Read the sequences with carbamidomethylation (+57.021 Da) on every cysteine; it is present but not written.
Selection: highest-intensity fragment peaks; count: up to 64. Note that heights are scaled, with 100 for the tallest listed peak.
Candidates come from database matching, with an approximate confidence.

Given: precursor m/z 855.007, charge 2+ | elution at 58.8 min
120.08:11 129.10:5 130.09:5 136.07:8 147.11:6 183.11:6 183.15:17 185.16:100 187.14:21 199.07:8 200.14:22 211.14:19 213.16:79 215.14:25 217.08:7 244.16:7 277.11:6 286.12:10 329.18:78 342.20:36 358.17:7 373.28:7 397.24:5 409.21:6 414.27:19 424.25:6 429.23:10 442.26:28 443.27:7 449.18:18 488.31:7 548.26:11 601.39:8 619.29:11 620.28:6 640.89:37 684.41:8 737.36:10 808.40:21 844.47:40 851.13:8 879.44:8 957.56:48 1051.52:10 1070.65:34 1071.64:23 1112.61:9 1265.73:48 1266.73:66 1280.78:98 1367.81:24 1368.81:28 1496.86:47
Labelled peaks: 147.11 -> y1 | 373.28 -> y3 | 488.31 -> y4 | 601.39 -> y5 | 844.47 -> y7 | 957.56 -> y8 | 1070.65 -> y9 | 1280.78 -> y11 | 640.89 -> y11(2+) | 1367.81 -> y12 | 684.41 -> y12(2+) | 1496.86 -> y13 | 213.16 -> b2 | 342.20 -> b3 | 429.23 -> b4 | 129.10 -> y1-18 | 130.09 -> y1-17 | 185.16 -> a2 | 183.15 -> internal PI-28 | 199.07 -> internal ES-18 | 211.14 -> internal PI | 217.08 -> internal ES | 1368.81 -> y12 isotope
Sequences that fit:
#1 VIESPILLNEIDLLK: 0.99
Modified residues: none; Formula: C79H137N17O24; Bonds covered: 10 of 14; Source protein: Dynactin subunit 1 (NEZAVI_LOCUS6326, A0A9P0H6G4); Organism: Nezara viridula; Observed mass: 1707.999 Da

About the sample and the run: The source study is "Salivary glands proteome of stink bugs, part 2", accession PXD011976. The origin of the sample is Nezara viridula. Sample details: material: salivary glands; sex and stage: mature female; extract: soluble protein extract, trypsin digest. The digestion used trypsin. Instrument used: Q Exactive Plus.